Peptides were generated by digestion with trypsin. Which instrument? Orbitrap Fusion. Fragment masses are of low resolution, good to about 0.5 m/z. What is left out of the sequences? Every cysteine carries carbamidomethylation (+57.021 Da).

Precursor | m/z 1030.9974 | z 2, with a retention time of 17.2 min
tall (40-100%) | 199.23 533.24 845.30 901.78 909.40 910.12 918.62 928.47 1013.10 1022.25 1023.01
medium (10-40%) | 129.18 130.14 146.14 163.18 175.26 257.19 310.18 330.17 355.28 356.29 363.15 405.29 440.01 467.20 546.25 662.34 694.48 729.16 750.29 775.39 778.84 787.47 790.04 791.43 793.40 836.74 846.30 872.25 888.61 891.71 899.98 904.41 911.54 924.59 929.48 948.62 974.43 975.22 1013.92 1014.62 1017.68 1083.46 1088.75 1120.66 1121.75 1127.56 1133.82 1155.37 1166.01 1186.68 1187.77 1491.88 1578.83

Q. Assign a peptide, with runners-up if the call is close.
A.
  LLQQSGTFEEHEEKTER (0.99)

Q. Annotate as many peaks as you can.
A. y1 at 175.26, a2 at 199.23, b3 at 355.28, y3 at 405.29, y4 at 533.24, y5 at 662.34, y13++ at 790.04, y6 at 791.43, y7-NH3 at 911.54, y7 at 928.47, y7 isotope at 929.48, y16++ at 974.43, prec-H2O++ at 1022.25, y9 at 1186.68, y12 at 1491.88, y13 at 1578.83

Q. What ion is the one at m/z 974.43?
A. m/z 974.43: y16++, the last 16 residues (LQQSGTFEEHEEKTER), charge 2+.

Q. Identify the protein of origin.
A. Large ribosomal subunit assembly factor BipA (bipA, P57508), residues 25 to 41.

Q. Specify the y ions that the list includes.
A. y1, y3, y4, y5, y6, y7, y9, y12, y13 and y16.